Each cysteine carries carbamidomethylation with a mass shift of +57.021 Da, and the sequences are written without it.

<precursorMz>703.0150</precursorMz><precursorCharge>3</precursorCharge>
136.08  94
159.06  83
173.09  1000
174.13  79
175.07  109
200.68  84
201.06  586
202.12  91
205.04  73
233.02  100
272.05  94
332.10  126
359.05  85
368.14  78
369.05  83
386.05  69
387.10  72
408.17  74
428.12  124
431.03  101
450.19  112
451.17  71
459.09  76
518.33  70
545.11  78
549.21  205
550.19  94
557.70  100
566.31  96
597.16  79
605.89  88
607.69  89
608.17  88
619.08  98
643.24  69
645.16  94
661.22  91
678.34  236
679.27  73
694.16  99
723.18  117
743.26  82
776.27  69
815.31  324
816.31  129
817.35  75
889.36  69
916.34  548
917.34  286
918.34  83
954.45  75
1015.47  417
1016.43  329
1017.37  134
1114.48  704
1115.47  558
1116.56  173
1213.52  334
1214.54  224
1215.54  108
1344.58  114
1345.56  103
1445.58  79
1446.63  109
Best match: SLADSGMTMVVVTHEVGFAR
Est. probability: 99%
Calculated mass: 2106.0238 Da
Precursor error: -0.3 ppm
Intensity explained: 71%
Bonds covered: 14 of 19
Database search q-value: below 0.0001
Protein match: ABC transporter related (Tery_2001, Q113S4)
Organism: Trichodesmium erythraeum
Order not shown by the fragments: S1-L2, S5-M7, G17-A19
Assigned peaks: a2 (173.09) | y1 (175.07) | b2 (201.06) | b3 (272.05) | a4 (359.05) | b4-18 (369.05) | b4 (387.10) | y7^2 (408.17) | y4 (450.19) | y5 (549.21) | y5 isotope (550.19) | y10^2 (557.70) | y11^2 (607.69) | y6-17 (661.22) | y6 (678.34) | y6 isotope (679.27) | y13^2 (723.18) | y7 (815.31) | y7 isotope (816.31) | y8 (916.34) | y8 isotope (917.34) | y18^2 (954.45) | y9 (1015.47) | y9 isotope (1016.43) | y10 (1114.48) | y10 isotope (1115.47) | y11 (1213.52) | y11 isotope (1214.54) | y12 (1344.58) | y12 isotope (1345.56) | y13 (1445.58)

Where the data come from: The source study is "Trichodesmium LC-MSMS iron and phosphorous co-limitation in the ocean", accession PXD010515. Sampled organism(s): Trichodesmium erythraeum IMS101. The sample: strain: IMS101. The protein sample was treated with trypsin for digestion. Data acquired on Orbitrap Fusion. Expect fragment mass errors of up to 0.5 m/z.